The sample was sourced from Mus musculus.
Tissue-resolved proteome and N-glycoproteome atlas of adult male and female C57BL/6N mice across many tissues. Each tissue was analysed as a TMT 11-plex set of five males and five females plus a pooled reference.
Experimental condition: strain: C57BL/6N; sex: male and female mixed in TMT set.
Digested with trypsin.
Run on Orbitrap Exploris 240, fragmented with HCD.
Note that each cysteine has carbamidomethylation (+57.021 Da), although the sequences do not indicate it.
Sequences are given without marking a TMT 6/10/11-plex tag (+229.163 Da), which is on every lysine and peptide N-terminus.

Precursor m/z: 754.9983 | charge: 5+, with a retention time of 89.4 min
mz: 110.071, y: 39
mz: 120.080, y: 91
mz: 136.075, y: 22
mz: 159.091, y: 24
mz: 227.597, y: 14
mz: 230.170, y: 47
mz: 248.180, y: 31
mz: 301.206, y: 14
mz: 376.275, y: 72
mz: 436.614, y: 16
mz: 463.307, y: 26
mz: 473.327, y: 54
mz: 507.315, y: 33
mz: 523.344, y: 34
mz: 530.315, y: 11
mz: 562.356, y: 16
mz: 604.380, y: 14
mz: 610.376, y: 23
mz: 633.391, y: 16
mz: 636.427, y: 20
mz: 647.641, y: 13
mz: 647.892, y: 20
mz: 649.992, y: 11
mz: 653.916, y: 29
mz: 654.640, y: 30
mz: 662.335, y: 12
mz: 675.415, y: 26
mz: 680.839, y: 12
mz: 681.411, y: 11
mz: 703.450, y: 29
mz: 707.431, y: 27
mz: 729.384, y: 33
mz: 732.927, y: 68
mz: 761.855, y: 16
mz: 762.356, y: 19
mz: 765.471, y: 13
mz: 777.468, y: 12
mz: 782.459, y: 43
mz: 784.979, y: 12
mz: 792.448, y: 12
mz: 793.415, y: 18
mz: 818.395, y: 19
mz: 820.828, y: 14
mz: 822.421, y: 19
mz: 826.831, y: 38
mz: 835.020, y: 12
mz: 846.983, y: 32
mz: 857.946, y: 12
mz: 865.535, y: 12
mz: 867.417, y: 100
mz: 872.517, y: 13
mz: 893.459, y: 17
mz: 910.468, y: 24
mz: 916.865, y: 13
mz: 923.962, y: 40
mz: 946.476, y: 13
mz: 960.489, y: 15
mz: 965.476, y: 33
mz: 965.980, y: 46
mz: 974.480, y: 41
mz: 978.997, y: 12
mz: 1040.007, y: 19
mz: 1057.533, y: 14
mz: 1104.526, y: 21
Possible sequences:
1. GNEMSEVLRDFPELTMEVDGKVESIMK, 0.90
PTMs: only the fixed ones; Calculated monoisotopic mass: 3769.9549 Da; Precursor mass error: +0.1 ppm; Explained intensity: 46%; Cleavages seen: 11 of 26; Protein match: V-type proton ATPase catalytic subunit A (Atp6v1a, P50516); Precursor neutral mass: 3769.955 Da
Labelled peaks:
b13(2+)	867.417
immonium F	120.080
y1	376.275
y9(2+)	732.927
tag ion	230.170
b15-17(2+)	965.980
y10(2+)	782.459
b15(2+)	974.480
b14(2+)	923.962
y2	507.315
b15-18(2+)	965.476
y11(2+)	846.983
y4	707.431
y8(2+)	675.415
b17(2+)	1104.526
b16(2+)	1040.007
b10(2+)	680.839
internal DGK	530.315